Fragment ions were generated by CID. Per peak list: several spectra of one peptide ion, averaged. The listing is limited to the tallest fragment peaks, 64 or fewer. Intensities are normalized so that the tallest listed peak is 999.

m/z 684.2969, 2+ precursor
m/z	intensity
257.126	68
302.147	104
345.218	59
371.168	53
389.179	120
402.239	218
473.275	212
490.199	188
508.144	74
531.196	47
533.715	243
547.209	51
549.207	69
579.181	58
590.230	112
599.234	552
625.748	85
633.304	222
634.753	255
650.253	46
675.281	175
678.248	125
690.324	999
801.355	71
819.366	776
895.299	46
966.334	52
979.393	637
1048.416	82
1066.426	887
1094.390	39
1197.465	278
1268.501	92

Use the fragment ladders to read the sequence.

The precursor is at m/z 684.2969, its charge is 2+, and its neutral mass is 1366.579 Da.

The y ladder begins at 19.018 (water plus a proton) and is read from the C-terminus:
y ion 345.218: +326.200 = residues not identified by this step
y ion 402.239: +57.021 = G
y ion 473.275: +71.036 = A
y ion 633.304: +160.029 = perhaps C + G (order unknown)
y ion 690.324: +57.020 = G
y ion 819.366: +129.042 = E
y ion 979.393: +160.027 = perhaps C + G (order unknown)
y ion 1066.426: +87.033 = S
y ion 1197.465: +131.039 = M
y ion 1268.501: +71.036 = A
From the final y ion to the full peptide (MH+): 99.09 = V

b-ion ladder, read starting at the N-terminus, from a single proton (1.007):
b ion 302.147: +301.140 = residues not identified by this step
b ion 389.179: +87.032 = S
b ion 549.207: +160.028 = perhaps C + G (order unknown)
b ion 678.248: +129.041 = E
b ion 895.299: +217.051 = perhaps C + N (order unknown)
b ion 966.334: +71.035 = A
b ion 1094.390: +128.056 = perhaps Q, or A + G (order unknown)
What remains between the final b ion and the whole peptide (MH+, less water)? 255.19 = perhaps R + V (order unknown)

Given the precursor mass, the b ion at 1094.390 and the y ion at 345.218 break bonds that are 71.01 apart: A

These steps get as far as VAMS{160.028}EG{160.029}AGA{255.19}, leaving the gaps open.

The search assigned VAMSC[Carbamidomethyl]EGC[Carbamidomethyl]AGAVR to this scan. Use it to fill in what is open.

160.028: C[Carbamidomethyl], 160.031 by calculation
160.029: C[Carbamidomethyl], 160.031 by calculation
255.19: VR, 255.170 by calculation
The peptide's calculated mass is 1366.579 Da.

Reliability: confident, 99%
Peaks accounted for:
302.147,b3
345.218,y3
371.168,b4-H2O
389.179,b4
402.239,y4
473.275,y5
490.199,y9++
508.144,int MSC[Carbamidomethyl]E
531.196,b5-H2O
533.715,y10++
549.207,b5
590.230,y11-H2O++
599.234,y11++
625.748,y12-H2O++
633.304,y6
634.753,y12++
650.253,a6
675.281,precursor-H2O++
678.248,b6
690.324,y7
801.355,y8-H2O
819.366,y8
895.299,b8
966.334,b9
979.393,y9
1048.416,y10-H2O
1066.426,y10
1094.390,b11
1197.465,y11
1268.501,y12